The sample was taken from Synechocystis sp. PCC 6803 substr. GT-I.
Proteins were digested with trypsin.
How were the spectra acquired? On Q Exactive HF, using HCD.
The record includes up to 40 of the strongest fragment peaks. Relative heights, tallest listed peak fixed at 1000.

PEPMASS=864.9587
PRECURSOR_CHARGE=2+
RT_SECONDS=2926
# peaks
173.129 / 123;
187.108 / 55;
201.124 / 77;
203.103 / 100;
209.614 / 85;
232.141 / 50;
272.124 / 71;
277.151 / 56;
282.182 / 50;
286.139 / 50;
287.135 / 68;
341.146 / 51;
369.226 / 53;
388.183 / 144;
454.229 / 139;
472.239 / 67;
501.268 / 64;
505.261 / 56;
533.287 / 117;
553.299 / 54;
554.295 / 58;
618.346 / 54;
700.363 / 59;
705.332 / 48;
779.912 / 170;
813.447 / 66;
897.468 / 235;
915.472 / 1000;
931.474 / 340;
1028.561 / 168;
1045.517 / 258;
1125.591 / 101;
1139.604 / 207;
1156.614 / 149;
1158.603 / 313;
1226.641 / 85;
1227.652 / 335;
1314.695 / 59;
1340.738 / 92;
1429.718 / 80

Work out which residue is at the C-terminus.
That is lysine (K).

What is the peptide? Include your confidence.
VSIDGVINPSELTEQK
Certainty: 0.99

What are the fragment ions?
  187.108 b2
  272.124 internal DGV
  282.182 b3-H2O
  286.139 internal IDG
  454.229 b5-H2O
  472.239 b5
  505.261 y4
  553.299 b6-H2O
  618.346 y5
  931.474 y8
  1045.517 y9
  1158.603 y10
  1314.695 y12
  1429.718 y13
Apparently also in the isolation window: TTGQIAQIPIGDAMVGR [z=2] - b2 203.103, y2 232.141, b4 388.183, b5 501.268, y5 533.287, b7 700.363, y7 705.332, b8 813.447, y9 915.472, y10 1028.561, y11 1156.614, y12 1227.652, y13 1340.738